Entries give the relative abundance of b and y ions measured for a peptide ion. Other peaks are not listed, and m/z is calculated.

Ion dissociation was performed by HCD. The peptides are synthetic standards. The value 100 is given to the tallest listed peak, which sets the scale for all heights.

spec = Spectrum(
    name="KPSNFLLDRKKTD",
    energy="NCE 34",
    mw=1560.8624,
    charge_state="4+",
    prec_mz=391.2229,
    ions=[(134.04,5,"y1+"),(157.10,1,"b3++"),(216.47,3,"y5+++"),(226.15,14,"b2+"),(235.09,17,"y2+"),(292.50,2,"y7+++"),(313.19,4,"b3+"),(324.20,15,"y5++"),(363.19,3,"y3+"),(381.71,12,"y6++"),(427.23,15,"b4+"),(438.25,100,"y7++"),(491.28,2,"y4+"),(494.79,28,"y8++"),(568.33,3,"y9++"),(574.30,21,"b5+"),(647.38,3,"y5+"),(762.41,7,"y6+"),(875.49,3,"y7+")]
)

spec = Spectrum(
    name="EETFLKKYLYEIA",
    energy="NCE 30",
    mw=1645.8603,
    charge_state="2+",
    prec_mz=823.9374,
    ions=[(203.14,81,"y2+"),(259.09,100,"b2+"),(360.14,57,"b3+"),(507.21,23,"b4+"),(620.29,14,"b5+"),(644.37,29,"y10++"),(658.35,26,"b10++"),(694.89,20,"y11++"),(722.87,39,"b11++"),(779.41,27,"b12++"),(876.48,25,"b7+"),(899.49,23,"y7+"),(1027.58,37,"y8+"),(1039.55,26,"b8+"),(1152.63,33,"b9+"),(1315.69,24,"b10+"),(1444.74,20,"b11+")]
)

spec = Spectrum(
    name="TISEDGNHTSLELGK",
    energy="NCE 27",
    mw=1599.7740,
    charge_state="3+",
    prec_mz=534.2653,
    ions=[(147.11,2,"y1+"),(204.13,4,"y2+"),(215.14,10,"b2+"),(317.22,4,"y3+"),(446.26,1,"y4+"),(528.28,7,"y10++"),(585.79,7,"y11++"),(646.38,2,"y6+"),(650.31,4,"y12++"),(693.83,100,"y13++"),(747.42,3,"y7+"),(750.37,3,"y14++"),(884.48,1,"y8+")]
)

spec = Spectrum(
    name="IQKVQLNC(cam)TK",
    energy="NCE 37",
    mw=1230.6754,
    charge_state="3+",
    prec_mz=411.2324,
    ions=[(147.11,48,"y1+"),(242.15,27,"b2+"),(248.16,59,"y2+"),(408.19,100,"y3+"),(469.31,7,"b4+"),(495.77,12,"y8++"),(522.23,93,"y4+"),(597.37,2,"b5+"),(635.32,83,"y5+"),(763.38,48,"y6+"),(862.45,70,"y7+"),(990.54,2,"y8+")]
)

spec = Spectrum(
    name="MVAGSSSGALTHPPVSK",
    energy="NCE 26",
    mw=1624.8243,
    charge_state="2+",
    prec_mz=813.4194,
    ions=[(147.11,3,"y1+"),(231.12,28,"b2+"),(234.14,13,"y2+"),(302.15,8,"b3+"),(359.17,3,"b4+"),(430.27,8,"y4+"),(446.21,7,"b5+"),(527.32,100,"y5+"),(533.24,2,"b6+"),(634.34,3,"y13++"),(662.85,23,"y14++"),(664.38,15,"y6+"),(698.36,89,"y15++"),(747.90,15,"y16++"),(748.33,3,"b9+"),(765.43,14,"y7+"),(878.51,16,"y8+"),(949.55,7,"y9+"),(962.46,3,"b11+"),(1006.57,21,"y10+"),(1093.60,20,"y11+"),(1099.52,51,"b12+"),(1180.63,19,"y12+"),(1196.57,3,"b13+"),(1267.66,10,"y13+"),(1324.69,13,"y14+"),(1392.69,3,"b15+"),(1395.72,26,"y15+")]
)

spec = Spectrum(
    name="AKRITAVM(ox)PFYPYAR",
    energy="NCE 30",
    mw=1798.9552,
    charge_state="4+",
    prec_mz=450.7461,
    ions=[(175.12,8,"y1+"),(246.16,5,"y2+"),(253.64,22,"y4++"),(296.51,20,"b8+++"),(321.21,1,"b6++"),(335.17,2,"y5++"),(370.74,36,"b7++"),(409.22,14,"y3+"),(444.26,75,"b8++"),(492.79,17,"b9++"),(506.27,100,"y4+"),(566.32,15,"b10++"),(641.41,1,"b6+"),(647.85,1,"b11++"),(669.34,24,"y5+"),(740.48,5,"b7+"),(887.51,7,"b8+")]
)

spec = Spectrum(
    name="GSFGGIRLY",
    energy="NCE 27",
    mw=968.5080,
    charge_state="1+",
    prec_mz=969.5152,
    ions=[(295.17,3,"y2+"),(349.15,4,"b4+"),(406.17,15,"b5+"),(451.27,11,"y3+"),(519.26,14,"b6+"),(564.35,3,"y4+"),(621.37,4,"y5+"),(675.36,100,"b7+"),(678.39,10,"y6+"),(788.44,47,"b8+"),(825.46,10,"y7+"),(912.49,5,"y8+")]
)

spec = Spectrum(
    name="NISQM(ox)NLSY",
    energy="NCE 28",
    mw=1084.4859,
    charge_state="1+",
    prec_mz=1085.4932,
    ions=[(228.13,27,"b2+"),(269.11,2,"y2+"),(315.17,6,"b3+"),(382.20,1,"y3+"),(443.22,14,"b4+"),(496.24,2,"y4+"),(590.26,100,"b5+"),(643.28,14,"y5+"),(704.30,30,"b6+"),(771.33,9,"y6+"),(817.39,63,"b7+"),(858.37,11,"y7+"),(904.42,16,"b8+"),(971.45,1,"y8+")]
)

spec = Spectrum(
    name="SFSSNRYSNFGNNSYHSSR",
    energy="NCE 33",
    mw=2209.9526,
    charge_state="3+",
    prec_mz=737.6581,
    ions=[(175.12,8,"y1+"),(235.11,30,"b2+"),(243.62,13,"y4++"),(262.15,8,"y2+"),(322.14,6,"b3+"),(325.16,5,"y5++"),(349.18,32,"y3+"),(368.67,8,"y6++"),(409.17,1,"b4+"),(425.69,11,"y7++"),(465.21,1,"b8++"),(482.72,8,"y8++"),(486.24,45,"y4+"),(511.23,10,"y9++"),(584.76,6,"y10++"),(595.76,3,"b10++"),(624.28,1,"b11++"),(649.31,34,"y5+"),(679.32,8,"b6+"),(681.30,1,"b12++"),(685.30,1,"y12++"),(736.34,36,"y6+"),(738.32,32,"b13++"),(781.83,1,"b14++"),(842.38,7,"b7+"),(844.88,4,"y14++"),(850.38,27,"y7+"),(901.90,7,"y15++"),(929.41,12,"b8+"),(945.42,22,"y16++"),(964.42,18,"y8+"),(988.93,100,"y17++"),(1021.44,31,"y9+"),(1043.45,32,"b9+"),(1062.47,4,"y18++"),(1168.51,4,"y10+"),(1190.52,6,"b10+"),(1247.54,8,"b11+"),(1282.56,3,"y11+"),(1361.59,5,"b12+")]
)

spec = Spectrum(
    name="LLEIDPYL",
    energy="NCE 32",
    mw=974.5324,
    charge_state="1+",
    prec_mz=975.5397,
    ions=[(227.18,74,"b2+"),(295.17,41,"y2+"),(356.22,70,"b3+"),(392.22,100,"y3+"),(469.30,5,"b4+"),(507.24,28,"y4+"),(584.33,11,"b5+"),(620.33,1,"y5+"),(681.38,2,"b6+"),(844.45,3,"b7+")]
)

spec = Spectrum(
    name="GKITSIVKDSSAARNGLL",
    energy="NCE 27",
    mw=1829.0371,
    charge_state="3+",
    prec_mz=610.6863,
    ions=[(132.10,21,"y1+"),(186.12,51,"b2+"),(299.21,19,"b3+"),(400.26,6,"b4+"),(401.23,5,"y8++"),(471.78,8,"b9++"),(515.30,5,"b10++"),(558.82,4,"b11++"),(566.31,15,"y11++"),(572.35,3,"y5+"),(594.34,4,"b12++"),(600.37,3,"b6+"),(615.84,14,"y12++"),(643.39,11,"y6+"),(672.39,7,"y13++"),(699.44,8,"b7+"),(714.43,10,"y7+"),(715.90,28,"y14++"),(766.43,76,"y15++"),(793.44,11,"b16++"),(801.46,10,"y8+"),(822.97,100,"y16++"),(849.98,25,"b17++"),(888.49,12,"y9+"),(1003.52,21,"y10+"),(1131.61,5,"y11+")]
)

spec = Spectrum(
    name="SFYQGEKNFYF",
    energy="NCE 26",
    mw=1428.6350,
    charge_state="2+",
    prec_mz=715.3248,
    ions=[(166.09,67,"y1+"),(235.11,57,"b2+"),(329.15,79,"y2+"),(398.17,25,"b3+"),(420.70,2,"b7++"),(476.22,3,"y3+"),(477.72,12,"b8++"),(516.74,3,"y8++"),(526.23,9,"b4+"),(551.25,29,"b9++"),(583.25,5,"b5+"),(590.26,4,"y4+"),(598.27,11,"y9++"),(632.79,6,"b10++"),(712.29,11,"b6+"),(718.36,15,"y5+"),(840.39,10,"b7+"),(847.40,6,"y6+"),(904.42,54,"y7+"),(954.43,34,"b8+"),(1032.48,17,"y8+"),(1101.50,100,"b9+"),(1195.54,22,"y9+"),(1264.56,18,"b10+")]
)

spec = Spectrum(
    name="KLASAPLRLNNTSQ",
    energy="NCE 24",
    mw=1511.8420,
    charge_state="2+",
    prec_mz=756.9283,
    ions=[(147.08,64,"y1+"),(234.11,14,"y2+"),(242.19,21,"b2+"),(313.22,14,"b3+"),(471.29,57,"b5+"),(589.85,14,"b11++"),(640.38,36,"b12++"),(683.89,100,"b13++"),(692.88,21,"y13++"),(1042.56,100,"y9+"),(1113.60,14,"y10+"),(1200.63,36,"y11+"),(1271.67,57,"y12+"),(1384.75,21,"y13+")]
)